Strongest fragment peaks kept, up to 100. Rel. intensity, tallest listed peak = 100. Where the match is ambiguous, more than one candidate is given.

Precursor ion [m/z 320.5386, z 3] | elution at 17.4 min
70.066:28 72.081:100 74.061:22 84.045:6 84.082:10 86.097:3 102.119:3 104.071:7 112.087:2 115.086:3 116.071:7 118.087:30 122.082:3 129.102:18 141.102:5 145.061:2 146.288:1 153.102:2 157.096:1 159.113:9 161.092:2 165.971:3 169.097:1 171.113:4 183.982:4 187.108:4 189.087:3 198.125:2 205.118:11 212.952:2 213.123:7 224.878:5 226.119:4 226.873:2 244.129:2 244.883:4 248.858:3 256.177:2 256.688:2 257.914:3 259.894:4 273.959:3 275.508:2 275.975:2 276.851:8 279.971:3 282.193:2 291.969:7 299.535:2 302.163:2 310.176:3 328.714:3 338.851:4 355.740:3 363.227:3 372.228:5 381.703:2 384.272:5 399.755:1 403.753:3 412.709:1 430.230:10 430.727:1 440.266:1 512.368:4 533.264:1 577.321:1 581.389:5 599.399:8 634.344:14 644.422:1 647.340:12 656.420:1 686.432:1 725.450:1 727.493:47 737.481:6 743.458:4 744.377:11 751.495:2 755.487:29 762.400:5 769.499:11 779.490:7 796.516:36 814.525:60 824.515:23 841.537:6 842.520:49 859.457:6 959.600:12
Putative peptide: RVKKSGVSV
Reliability: 99%
Modified residues: none | Chemical formula: C41H78N14O12 | Monoisotopic mass: 958.5924 Da | From protein: Zinc finger ZZ-type and EF-hand domain-containing protein 1 (ZZEF1, O43149) | Protein positions: 383-391 | Residues the ladder does not order: R1-V2
Identified fragments: 72.08 [V immonium]; 84.08 [K-NH3 immonium]; 112.09 [R-NH3 immonium]; 118.09 [y1+]; 187.11 [y2-H2O+]; 205.12 [y2+]; 226.12 [SGV-H2O internal]; 244.13 [SGV internal]; 256.18 [b2+]; 256.69 [b4++]; 328.71 [b6++]; 384.27 [b3+]; 430.23 [y5-H2O+]; 512.37 [b4+]; 581.39 [b5-H2O+]; 599.40 [b5+]; 656.42 [b6+]; 727.49 [a7+]; 737.48 [b7-H2O+]; 755.49 [b7+]; 814.53 [a8+]; 824.52 [b8-H2O+]; 842.52 [b8+]; 959.60 [precursor+]
Likely co-fragmented peptide: TPQGHRAPP (3+), giving 116.07 [y1+]; 213.12 [y2+]; 577.32 [y5+]; 634.34 [y6+]; 762.40 [y7+]; 859.46 [y8+]

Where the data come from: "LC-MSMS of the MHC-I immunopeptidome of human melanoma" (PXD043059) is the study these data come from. This sample is of Homo sapiens origin. The sample: extract: MHC class I immunoprecipitated peptides. The samples were not digested with a protease. The spectra were recorded on orbitrap.